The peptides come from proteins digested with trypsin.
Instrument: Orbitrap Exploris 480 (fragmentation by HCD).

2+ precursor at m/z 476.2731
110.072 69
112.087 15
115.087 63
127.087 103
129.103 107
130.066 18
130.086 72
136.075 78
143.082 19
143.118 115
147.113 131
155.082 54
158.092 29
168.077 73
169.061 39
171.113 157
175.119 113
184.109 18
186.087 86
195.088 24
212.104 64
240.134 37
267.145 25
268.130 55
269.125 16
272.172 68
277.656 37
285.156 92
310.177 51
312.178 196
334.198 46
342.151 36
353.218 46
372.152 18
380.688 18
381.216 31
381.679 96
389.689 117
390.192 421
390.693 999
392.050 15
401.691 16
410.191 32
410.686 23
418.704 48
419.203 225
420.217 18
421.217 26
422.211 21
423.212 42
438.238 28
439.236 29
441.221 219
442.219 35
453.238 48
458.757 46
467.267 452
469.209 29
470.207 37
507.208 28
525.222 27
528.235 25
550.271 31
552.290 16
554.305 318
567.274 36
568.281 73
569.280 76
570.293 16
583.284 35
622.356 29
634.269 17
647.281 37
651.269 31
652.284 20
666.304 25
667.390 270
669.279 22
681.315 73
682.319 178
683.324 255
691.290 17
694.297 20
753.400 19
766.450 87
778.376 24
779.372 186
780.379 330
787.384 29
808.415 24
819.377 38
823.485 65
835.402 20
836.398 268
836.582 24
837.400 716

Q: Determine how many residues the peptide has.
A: Residues: 8.

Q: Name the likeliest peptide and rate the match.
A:
#1 QGVLLEHR (99%)

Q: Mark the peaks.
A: 110.072 = imm(H), 112.087 = imm(R-NH3), 158.092 = a2, 168.077 = b2-H2O, 169.061 = b2-NH3, 175.119 = y1, 186.087 = b2, 267.145 = b3-H2O, 268.130 = b3-NH3, 277.656 = y4++, 285.156 = b3, 312.178 = y2, 334.198 = y5++, 381.216 = b4-NH3, 423.212 = y3-H2O, 441.221 = y3, 467.267 = precursor-H2O++, 554.305 = y4, 622.356 = b6-H2O, 667.390 = y5, 823.485 = y7

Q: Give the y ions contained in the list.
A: y1, y2, y3, y4, y5 and y7.

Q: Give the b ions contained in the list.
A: b2 and b3.